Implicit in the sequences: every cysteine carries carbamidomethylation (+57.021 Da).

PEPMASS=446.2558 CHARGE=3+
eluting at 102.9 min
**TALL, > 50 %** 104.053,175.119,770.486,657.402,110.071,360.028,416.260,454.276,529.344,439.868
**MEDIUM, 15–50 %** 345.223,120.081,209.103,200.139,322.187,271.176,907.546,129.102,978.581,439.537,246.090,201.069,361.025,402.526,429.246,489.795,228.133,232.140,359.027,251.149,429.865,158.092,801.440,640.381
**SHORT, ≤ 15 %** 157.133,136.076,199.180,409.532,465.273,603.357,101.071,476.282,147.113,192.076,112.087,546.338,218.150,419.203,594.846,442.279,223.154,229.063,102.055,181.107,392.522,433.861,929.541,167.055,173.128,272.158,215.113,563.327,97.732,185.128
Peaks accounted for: 175.119 is y1 +R, 232.140 is y2 +G, 345.223 is y3 +L, 416.260 is y4 +A, 529.344 is y5 +L, 657.402 is y6 +Q, 770.486 is y7 +L, 907.546 is y8 +H, 454.276 is y8^2, 978.581 is y9 +A, 489.795 is y9^2, 546.338 is y10^2 +I, 603.357 is y11^2 +N, 246.090 is b2 +MN, 158.092 is y1-NH3, 215.113 is y2-NH3, 640.381 is y6-NH3, 594.846 is y11-NH3^2, 229.063 is b2-NH3, 157.133 is int IA-CO, 181.107 is int AH-CO, 185.128 is int IA, 200.139 is int NI-CO, 209.103 is int AH, 223.154 is int HL-CO, 228.133 is int NI, 251.149 is int HL, 322.187 is int IAH, 101.071 is immonium Q, 104.053 is immonium M, 110.071 is immonium H, 112.087 is immonium R-NH3
What it could be: {"MNIAHLQLALGR": 0.99}
Modified residues: none
Theoretical neutral mass: 1335.7445 Da
Matched intensity: 64%
Bond coverage: 11 of 11
Organism: Mus musculus
Neutral mass: 1335.746 Da
Residues the ladder does not order: none

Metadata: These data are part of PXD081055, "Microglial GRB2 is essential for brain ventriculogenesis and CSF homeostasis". Species: Mus musculus. Conditions of this sample: material: whole brain; genotype: microglia-specific Grb2 knockout (Cx3cr1-Cre Grb2 fl/fl); health: hydrocephalus. The digest was prepared with trypsin. Acquisition details: instrument Q Exactive Plus, fragmentation HCD.